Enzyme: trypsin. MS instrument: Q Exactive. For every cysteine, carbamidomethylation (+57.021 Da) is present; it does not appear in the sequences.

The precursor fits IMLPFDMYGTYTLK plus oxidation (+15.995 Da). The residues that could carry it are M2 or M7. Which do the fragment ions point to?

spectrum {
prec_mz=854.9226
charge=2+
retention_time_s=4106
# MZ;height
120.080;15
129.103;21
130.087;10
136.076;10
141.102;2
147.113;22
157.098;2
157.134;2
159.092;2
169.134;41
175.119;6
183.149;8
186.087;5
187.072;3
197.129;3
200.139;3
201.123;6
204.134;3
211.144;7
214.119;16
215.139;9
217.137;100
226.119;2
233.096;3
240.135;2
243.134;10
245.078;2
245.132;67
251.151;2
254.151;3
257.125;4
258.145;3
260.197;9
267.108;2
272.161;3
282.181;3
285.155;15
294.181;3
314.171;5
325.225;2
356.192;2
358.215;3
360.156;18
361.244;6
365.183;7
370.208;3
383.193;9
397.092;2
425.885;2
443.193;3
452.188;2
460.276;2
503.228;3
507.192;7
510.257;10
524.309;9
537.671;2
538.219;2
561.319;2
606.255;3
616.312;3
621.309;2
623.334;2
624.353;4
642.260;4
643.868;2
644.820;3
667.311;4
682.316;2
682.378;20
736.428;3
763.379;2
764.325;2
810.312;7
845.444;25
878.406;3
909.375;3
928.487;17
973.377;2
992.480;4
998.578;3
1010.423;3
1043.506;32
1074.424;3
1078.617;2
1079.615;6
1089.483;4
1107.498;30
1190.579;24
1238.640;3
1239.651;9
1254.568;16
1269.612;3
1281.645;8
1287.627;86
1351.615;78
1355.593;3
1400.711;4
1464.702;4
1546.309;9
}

The modification resides on M7; written in full, IMLPFDM[+15.9949]YGTYTLK. What is seen for b(2) at 245.132, y(9) at 1107.498 and y(11) at 1351.615 fits M7 and does not fit M2.

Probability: 99%
Ion assignments: {"immonium F": 120.080, "y(1)-H2O": 129.103, "y(1)-NH3": 130.087, "immonium Y": 136.076, "y(1)": 147.113, "LP-CO internal": 183.149, "TL-H2O internal": 197.129, "LP internal": 211.144, "TL internal": 215.139, "a(2)": 217.137, "b(2)": 245.132, "y(2)": 260.197, "b(3)": 358.215, "PFD internal": 360.156, "y(3)": 361.244, "PFDM[+15.9949] internal": 507.192, "y(4)": 524.309, "y(11)-H2O^2": 667.311, "y(6)": 682.378, "y(7)": 845.444, "y(8)": 992.480, "y(9)-CH4SO": 1043.506, "y(9)-H2O": 1089.483, "y(9)": 1107.498, "y(10)-CH4SO": 1190.579, "y(10)": 1254.568, "y(11)-CH4SO": 1287.627, "y(11)": 1351.615, "y(12)-CH4SO": 1400.711, "y(12)": 1464.702}
Probably mixed in: VNAALCTQILISEFK, 2+, precursor 853.96. Ions: b(2) 214.119, b(3) 285.155, y(2) 294.181, b(4) 356.192, y(4) 510.257, y(6) 736.428, y(9) 1078.617, y(10) 1238.640